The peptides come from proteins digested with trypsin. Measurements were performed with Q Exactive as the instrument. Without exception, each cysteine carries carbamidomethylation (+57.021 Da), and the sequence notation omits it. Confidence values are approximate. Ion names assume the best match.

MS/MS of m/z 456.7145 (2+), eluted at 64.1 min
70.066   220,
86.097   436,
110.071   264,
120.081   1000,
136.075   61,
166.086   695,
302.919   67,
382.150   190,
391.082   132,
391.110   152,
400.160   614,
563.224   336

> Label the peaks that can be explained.
y1 at 166.086 | b3 at 400.160 | b4 at 563.224 | b3-H2O at 382.150 | imm. L/I at 86.097 | imm. H at 110.071 | imm. F at 120.081 | imm. Y at 136.075

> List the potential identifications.
DFHYIAF
Posterior probability: 0.95

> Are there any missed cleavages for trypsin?
None present.